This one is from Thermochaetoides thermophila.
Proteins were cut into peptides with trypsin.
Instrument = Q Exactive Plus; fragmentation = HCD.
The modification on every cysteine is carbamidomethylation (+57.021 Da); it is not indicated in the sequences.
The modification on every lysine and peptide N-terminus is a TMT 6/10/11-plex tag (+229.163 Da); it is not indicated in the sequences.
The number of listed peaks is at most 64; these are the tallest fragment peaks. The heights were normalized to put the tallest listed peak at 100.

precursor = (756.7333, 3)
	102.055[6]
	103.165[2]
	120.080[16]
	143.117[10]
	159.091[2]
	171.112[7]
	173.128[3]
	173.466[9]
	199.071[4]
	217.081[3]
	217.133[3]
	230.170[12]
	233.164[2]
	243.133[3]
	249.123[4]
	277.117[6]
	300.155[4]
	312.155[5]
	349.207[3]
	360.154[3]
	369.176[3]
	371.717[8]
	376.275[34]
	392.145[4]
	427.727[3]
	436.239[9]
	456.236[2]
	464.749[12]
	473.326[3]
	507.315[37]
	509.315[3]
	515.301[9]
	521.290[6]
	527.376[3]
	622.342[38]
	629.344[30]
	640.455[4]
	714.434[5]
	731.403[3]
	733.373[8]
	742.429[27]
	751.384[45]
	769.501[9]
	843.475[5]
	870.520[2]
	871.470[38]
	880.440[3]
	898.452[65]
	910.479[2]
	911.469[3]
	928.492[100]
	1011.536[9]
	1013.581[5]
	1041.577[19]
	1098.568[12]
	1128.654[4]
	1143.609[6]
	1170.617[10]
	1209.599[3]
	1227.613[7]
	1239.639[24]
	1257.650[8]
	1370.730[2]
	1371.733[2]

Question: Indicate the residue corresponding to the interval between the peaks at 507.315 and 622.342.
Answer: The residue mass of aspartate (D) is 115.027, which matches the gap of 115.027.

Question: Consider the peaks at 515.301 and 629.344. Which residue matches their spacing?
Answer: A residue mass of 114.043, that of asparagine (N), matches the observed gap of 114.043.

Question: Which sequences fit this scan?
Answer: GLDNLEGIESLFEDMK
Estimated probability: 99%

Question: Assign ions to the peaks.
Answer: imm. E at 102.055; imm. F at 120.080; int(GI-CO) at 143.117; int(GI) at 171.112; int(ES-H2O) at 199.071; int(ES) at 217.081; intact tag at 230.170; int(LE) at 243.133; int(FE-CO) at 249.123; int(FE) at 277.117; int(LEG) at 300.155; y1 at 376.275; int(FED) at 392.145; y2 at 507.315; b3 at 515.301; y3 at 622.342; b4 at 629.344; a5 at 714.434; y4-H2O at 733.373; b5 at 742.429; y4 at 751.384; a6 at 843.475; b6 at 871.470; y5-H2O at 880.440; y5 at 898.452; b7-H2O at 910.479; b7-NH3 at 911.469; b7 at 928.492; y6 at 1011.536; a8 at 1013.581; b8 at 1041.577; y7 at 1098.568; b9 at 1170.617; y8-H2O at 1209.599; y8 at 1227.613; b10-H2O at 1239.639; b10 at 1257.650; b11 at 1370.730; b11 13C at 1371.733

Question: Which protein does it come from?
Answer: Enoyl reductase (ER) domain-containing protein (CTHT_0039050, G0S3V8, Chaetomium thermophilum), residues 331 to 346.